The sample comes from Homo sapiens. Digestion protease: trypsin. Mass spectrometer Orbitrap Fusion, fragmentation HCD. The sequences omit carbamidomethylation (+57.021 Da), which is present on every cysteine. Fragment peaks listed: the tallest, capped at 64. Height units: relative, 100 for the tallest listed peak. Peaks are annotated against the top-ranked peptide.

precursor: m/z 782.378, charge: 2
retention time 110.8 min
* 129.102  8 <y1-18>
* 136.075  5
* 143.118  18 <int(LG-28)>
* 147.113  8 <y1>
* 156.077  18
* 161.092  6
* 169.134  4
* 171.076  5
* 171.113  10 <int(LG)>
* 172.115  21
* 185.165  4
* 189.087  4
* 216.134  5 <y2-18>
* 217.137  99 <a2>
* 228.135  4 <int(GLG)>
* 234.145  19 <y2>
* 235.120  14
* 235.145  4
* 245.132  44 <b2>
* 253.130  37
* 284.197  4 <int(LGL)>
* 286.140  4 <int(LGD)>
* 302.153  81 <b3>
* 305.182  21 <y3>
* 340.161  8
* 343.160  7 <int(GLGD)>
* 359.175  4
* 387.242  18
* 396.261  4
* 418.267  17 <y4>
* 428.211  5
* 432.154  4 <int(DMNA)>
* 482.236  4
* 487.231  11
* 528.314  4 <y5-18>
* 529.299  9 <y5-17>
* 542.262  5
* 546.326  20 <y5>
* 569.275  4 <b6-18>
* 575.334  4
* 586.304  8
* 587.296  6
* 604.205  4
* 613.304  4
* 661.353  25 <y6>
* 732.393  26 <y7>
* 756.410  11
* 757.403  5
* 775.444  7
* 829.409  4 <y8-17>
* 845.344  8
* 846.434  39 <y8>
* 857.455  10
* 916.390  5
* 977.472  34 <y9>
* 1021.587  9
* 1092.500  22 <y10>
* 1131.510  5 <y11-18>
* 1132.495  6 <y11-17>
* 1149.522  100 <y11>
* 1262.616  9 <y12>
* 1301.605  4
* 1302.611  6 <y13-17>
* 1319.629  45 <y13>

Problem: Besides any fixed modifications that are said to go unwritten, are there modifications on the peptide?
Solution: No, there is none to report.

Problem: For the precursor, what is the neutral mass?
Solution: Neutral mass = 2 × (m/z − 1.00728) = 1562.741 Da.

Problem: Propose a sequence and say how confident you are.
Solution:
1. MLGLGDMNADQLASK [high, 99%]